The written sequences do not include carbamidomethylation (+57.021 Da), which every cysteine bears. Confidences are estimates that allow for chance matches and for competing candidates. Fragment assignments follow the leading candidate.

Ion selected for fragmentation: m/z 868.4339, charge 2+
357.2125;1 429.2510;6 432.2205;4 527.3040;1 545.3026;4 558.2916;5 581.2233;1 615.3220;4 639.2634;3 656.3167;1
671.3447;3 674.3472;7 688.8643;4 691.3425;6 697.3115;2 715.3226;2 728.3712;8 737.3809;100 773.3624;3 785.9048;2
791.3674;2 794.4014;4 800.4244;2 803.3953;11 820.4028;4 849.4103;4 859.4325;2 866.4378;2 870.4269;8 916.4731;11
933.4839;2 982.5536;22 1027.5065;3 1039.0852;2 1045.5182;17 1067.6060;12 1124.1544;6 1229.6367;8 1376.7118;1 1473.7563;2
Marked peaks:
y3 +QER 432.2205
y4 +L 545.3026
y5 +E 674.3472
y6 +E 803.3953
y7 +L 916.4731
y8 +E 1045.5182
y9 +K[+56.0262] 1229.6367
y9 2+ 615.3220
y10 +F 1376.7118
y10 2+ 688.8643
y11 +P 1473.7563
y11 2+ 737.3809
b5 691.3425
b6 +E 820.4028
b7 +L 933.4839
y4-H2O 527.3040
y8-H2O 1027.5065
y11-H2O 2+ 728.3712
y12-H2O 2+ 785.9048
parent-H2O 2+ 859.4325
internal PFK[+56.0262] 429.2510
internal PFK[+56.0262]E 558.2916
internal PFK[+56.0262]ELE 800.4244
Match: FDPFK[+56.0262]ELEELQER - fairly high
Modifications: propionylation on K5
Chemical formula: C79H118N18O26
Mass error: +3.9 ppm
Matched intensity: 73%
Backbone bonds with an ion: 9 of 12
Measured neutral mass: 1734.853 Da

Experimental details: The proteins were cleaved with trypsin.